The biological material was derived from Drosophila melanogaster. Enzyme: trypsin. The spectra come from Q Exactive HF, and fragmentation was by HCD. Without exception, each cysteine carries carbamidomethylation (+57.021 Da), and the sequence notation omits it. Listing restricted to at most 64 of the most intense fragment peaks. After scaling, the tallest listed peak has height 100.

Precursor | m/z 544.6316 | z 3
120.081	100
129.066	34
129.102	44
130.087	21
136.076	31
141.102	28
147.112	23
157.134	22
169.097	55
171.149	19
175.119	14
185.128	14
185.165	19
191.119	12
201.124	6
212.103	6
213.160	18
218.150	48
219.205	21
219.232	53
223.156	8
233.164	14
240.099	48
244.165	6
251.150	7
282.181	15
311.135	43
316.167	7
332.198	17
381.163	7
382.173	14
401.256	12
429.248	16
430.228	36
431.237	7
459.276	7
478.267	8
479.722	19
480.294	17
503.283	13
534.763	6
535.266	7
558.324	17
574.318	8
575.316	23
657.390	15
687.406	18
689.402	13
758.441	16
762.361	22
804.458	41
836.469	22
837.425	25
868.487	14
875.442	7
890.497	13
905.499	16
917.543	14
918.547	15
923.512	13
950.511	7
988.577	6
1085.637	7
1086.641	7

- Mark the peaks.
  y(1) at 147.11; y(2) at 218.15; y(4) at 430.23; y(5) at 558.32; y(6) at 657.39; y(7) at 804.46; y(8) at 917.54; y(8)^2+ at 459.28; y(9) at 988.58; y(10) at 1085.64; y(1)-18 at 129.10; y(1)-17 at 130.09; y(2)-17 at 201.12; b(2)-18 at 240.10; b(3)-18 at 311.14; b(4)-18 at 382.17; int. PAI at 282.18; int. AFP at 316.17; int. AIF at 332.20; int. FPAI at 429.25; imm. F at 120.08; y(8) 13C at 918.55; y(10) 13C at 1086.64

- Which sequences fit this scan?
  EQAAFPAIFVKPDAK
Reliability: 0.99

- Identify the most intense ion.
  The signal at m/z 120.081 corresponds to imm. F, namely the immonium ion of phenylalanine.

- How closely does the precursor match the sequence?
  Using the theoretical m/z of 544.6312, one obtains an error of +0.7 ppm.